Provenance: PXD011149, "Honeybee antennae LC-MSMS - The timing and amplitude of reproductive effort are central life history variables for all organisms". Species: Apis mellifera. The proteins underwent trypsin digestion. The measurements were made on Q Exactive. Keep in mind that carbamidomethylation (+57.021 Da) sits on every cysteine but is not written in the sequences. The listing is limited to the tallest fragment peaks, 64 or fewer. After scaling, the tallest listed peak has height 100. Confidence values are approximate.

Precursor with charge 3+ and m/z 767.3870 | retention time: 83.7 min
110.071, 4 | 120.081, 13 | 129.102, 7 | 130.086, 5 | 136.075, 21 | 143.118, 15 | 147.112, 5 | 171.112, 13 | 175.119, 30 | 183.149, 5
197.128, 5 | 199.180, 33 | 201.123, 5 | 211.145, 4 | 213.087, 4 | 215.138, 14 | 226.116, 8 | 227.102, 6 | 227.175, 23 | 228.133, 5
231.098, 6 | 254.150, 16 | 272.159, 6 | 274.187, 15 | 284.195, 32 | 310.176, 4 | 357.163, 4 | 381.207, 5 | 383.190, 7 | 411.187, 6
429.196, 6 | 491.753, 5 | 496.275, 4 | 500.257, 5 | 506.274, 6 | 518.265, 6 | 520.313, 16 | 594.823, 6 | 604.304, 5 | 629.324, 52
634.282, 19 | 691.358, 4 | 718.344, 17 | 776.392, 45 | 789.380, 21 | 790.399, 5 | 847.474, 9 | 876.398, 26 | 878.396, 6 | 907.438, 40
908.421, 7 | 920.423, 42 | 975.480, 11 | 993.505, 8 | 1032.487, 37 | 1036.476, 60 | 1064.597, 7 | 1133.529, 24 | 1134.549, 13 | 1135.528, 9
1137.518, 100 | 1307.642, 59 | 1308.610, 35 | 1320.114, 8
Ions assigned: 175.119 (y1) | 215.138 (a2) | 411.187 (b4-H2O) | 429.196 (b4) | 604.304 (y5) | 718.344 (y6) | 789.380 (y7) | 920.423 (y8) | 1134.549 (y10)
Candidate: ELADIPEPSITTIMANSEVNR [probable, 90%]
Modified residues: none
Elemental formula: C97H162N26O36S
Theoretical neutral mass: 2299.1366 Da
Error: +1.1 ppm
Matched intensity: 15%
Cleavages seen: 7 of 20
Species: Apis mellifera
Precursor neutral mass: 2299.139 Da
Order taken from the database: E1-D4, I5-T11, T12-I13, S17-N20